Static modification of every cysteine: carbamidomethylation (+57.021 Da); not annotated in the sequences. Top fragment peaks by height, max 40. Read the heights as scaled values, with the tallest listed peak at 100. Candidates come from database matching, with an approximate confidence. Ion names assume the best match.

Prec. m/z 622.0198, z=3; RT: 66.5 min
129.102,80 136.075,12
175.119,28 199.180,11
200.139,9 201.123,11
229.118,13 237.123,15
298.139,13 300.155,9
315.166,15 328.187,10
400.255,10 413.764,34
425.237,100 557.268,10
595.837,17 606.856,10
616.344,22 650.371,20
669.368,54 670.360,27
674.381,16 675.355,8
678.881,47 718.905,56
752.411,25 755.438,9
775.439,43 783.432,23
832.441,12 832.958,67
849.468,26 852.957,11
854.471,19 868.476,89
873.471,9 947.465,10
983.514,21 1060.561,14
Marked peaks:
ion	m/z
y1	175.119
b2	200.139
SI internal	201.123
DI internal	229.118
b3-NH3	298.139
ADI internal	300.155
b3	315.166
DIV internal	328.187
y7++	425.237
y10++	595.837
p-NH3+++	616.344
y11++	669.368
b6	674.381
y12++	718.905
y13++	775.439
y7-NH3	832.441
y14++	832.958
y7	849.468
y15++	868.476
y8-NH3	947.465
y9-NH3	1060.561
Peptide call: KADIVFLLDGSINFRR (0.99)
Chemical formula: C85H138N24O23 | Theoretical neutral mass: 1863.0367 Da | Error: +0.5 ppm | Matched intensity: 61% | Bond coverage: 8 of 15 | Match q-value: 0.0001 | From protein: Collagen alpha-3(VI) chain (COL6A3, P12111) | Residues: 1637-1652 | Protein's organism: Homo sapiens | Neutral mass: 1863.038 Da | Order taken from the database: L7-D9, G10-R15
Probably co-isolated: AAREELLAEFGSGTLDLPALTRR/4 at m/z 622.34, with b5 557.268, b7 783.432, b8 854.471, b9 983.514

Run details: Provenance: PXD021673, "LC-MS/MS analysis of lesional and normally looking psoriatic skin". The sample was obtained from Homo sapiens. The sample: material: healthy skin; clinical group: healthy volunteer. Digestion of the proteins employed trypsin. The mass spectrometer used was Q Exactive, with HCD as the fragmentation method.